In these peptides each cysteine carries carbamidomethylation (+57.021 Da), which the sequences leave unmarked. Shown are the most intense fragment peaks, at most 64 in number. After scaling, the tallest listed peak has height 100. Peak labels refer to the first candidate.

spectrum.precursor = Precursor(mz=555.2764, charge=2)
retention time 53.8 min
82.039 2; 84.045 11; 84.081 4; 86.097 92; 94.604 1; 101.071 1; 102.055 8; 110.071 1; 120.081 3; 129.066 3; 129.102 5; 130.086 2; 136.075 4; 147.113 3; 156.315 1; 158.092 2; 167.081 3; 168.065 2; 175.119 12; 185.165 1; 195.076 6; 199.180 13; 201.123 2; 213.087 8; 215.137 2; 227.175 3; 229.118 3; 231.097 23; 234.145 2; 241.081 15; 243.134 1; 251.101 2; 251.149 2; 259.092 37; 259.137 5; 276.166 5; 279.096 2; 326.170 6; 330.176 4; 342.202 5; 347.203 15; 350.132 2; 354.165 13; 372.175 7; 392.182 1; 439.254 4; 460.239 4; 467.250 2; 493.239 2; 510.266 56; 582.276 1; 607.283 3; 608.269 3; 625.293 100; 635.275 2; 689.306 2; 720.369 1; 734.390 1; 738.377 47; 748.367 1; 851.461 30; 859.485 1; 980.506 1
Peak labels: y1 +R at 175.12; y2 +T at 276.17; y3 +A at 347.20; y4 +Y at 510.27; y5 +D at 625.29; y6 +I at 738.38; y7 +L at 851.46; y8 +E at 980.51; b2 +EE at 259.09; b3 +L at 372.18; y1-NH3 at 158.09; y2-NH3 at 259.14; y3-NH3 at 330.18; y4-NH3 at 493.24; y5-H2O at 607.28; y5-NH3 at 608.27; y6-H2O at 720.37; b2-H2O at 241.08; b3-H2O at 354.17; b4-H2O at 467.25; b5-H2O at 582.28; a1 at 102.06; a2 at 231.10; internal LI-CO at 199.18; internal ID-CO at 201.12; internal EL-CO at 215.14; internal LI at 227.18; internal ID at 229.12; internal EL at 243.13; internal DY-CO at 251.10; internal DY at 279.10; internal LID at 342.20; internal DYA at 350.13; internal IDY at 392.18; immonium E-H2O at 84.05; immonium L/I at 86.10; immonium Y at 136.08
Likeliest peptide: EELIDYATR (prob. 99%)
Modifications: none
Elemental formula: C48H76N12O18
Error: -1.6 ppm
Backbone bonds with an ion: 8 of 8
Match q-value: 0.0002
Measured neutral mass: 1108.538 Da
Order taken from the database: none

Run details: The sample derives from Segatella baroniae B14. Digestion enzyme: trypsin. Precursors were fragmented using HCD; instrument: Q Exactive HF.